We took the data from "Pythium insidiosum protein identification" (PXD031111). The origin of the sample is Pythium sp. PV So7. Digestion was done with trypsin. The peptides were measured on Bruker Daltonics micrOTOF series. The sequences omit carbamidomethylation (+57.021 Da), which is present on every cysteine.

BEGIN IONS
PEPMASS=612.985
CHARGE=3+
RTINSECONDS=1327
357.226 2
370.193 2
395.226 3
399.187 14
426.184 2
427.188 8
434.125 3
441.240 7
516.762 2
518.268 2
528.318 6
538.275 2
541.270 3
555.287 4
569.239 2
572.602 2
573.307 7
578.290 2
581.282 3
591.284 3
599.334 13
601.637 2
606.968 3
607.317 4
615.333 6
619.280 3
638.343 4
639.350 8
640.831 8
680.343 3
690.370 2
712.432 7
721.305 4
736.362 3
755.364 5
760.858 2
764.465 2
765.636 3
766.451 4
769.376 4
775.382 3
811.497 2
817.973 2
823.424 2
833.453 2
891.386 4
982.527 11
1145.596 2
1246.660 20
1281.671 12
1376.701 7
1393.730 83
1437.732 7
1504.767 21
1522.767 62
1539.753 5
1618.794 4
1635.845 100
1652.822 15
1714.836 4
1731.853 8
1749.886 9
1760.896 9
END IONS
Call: SNLEFTYTKNPFTFK - 99%
Modifications: none | Formula: C87H125N19O25 | Calculated mass: 1835.9094 Da | Backbone bonds with an ion: 10 of 14 | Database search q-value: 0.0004 | Protein: alpha-glucosidase (P43SY_005707, A0AAD5QAT4) | Position in protein: 241-255 | Precursor neutral mass: 1835.933 Da | Stretches of unproven order: K9-N10, P11-F12, T13-K15
Marked peaks: 395.23: y3, 427.19: b4-NH3, 441.24: y7 2+, 573.31: y9 2+, 591.28: b5, 606.97: prec-H2O 3+, 639.35: y5, 736.36: y6-NH3, 982.53: y8, 1145.60: y9, 1246.66: y10, 1376.70: y11-NH3, 1393.73: y11, 1504.77: y12-H2O, 1522.77: y12, 1618.79: y13-NH3, 1635.85: y13, 1731.85: y14-H2O, 1749.89: y14